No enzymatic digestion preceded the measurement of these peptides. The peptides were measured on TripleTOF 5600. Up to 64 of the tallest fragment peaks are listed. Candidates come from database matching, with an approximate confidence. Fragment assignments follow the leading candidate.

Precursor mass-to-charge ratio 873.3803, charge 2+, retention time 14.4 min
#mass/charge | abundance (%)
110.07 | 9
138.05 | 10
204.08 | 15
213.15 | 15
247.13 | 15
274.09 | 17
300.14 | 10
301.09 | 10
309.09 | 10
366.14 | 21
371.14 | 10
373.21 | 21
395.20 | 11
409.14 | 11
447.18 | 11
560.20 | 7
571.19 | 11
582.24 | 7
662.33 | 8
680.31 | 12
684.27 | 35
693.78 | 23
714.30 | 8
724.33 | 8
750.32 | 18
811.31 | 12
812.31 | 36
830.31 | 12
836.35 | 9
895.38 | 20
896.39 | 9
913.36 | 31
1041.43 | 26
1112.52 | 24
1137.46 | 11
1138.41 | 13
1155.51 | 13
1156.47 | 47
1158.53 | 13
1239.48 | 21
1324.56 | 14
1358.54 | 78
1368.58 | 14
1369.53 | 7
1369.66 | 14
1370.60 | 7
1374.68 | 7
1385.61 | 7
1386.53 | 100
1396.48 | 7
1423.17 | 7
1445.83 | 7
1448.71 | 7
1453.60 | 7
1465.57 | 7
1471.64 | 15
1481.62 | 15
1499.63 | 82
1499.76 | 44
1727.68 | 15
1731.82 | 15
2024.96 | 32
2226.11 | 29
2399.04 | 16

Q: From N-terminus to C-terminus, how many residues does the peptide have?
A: Number of residues: 15.

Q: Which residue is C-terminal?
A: The residue is glutamate (E).

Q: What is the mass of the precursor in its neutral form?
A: A neutral mass of 1744.746 Da follows from (m/z − 1.00728) × 2.

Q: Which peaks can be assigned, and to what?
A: 247.13 -> y_2 +VE, 684.27 -> b_6, 812.31 -> b_7 +Q, 913.36 -> b_8 +T, 1041.43 -> b_9 +Q, 1156.47 -> b_10 +D, 1386.53 -> b_12 +TE, 693.78 -> b_12 2+, 1499.63 -> b_13 +L, 750.32 -> b_13 2+, 366.14 -> b_3-NH3, 895.38 -> b_8-H2O, 1138.41 -> b_10-H2O, 1239.48 -> b_11-H2O, 1368.58 -> b_12-H2O, 1369.53 -> b_12-NH3, 1481.62 -> b_13-H2O, 1358.54 -> a_12, 1471.64 -> a_13, 896.39 -> b_8-H2O isotope

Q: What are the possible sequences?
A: [Gln->pyro-Glu]-QRDGEDQTQDTELVE, probability 99%

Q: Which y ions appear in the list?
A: y2.

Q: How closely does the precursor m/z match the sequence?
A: +4.2 ppm, based on a calculated m/z of 873.3767.

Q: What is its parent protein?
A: HLA class I histocompatibility antigen, A alpha chain (HLA-A, P04439), residues 242 to 256 (shared; other genes: 3).

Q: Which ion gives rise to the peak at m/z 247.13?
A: The identity of the m/z 247.13 peak is y_2: the last 2 residues (VE), charge 1+.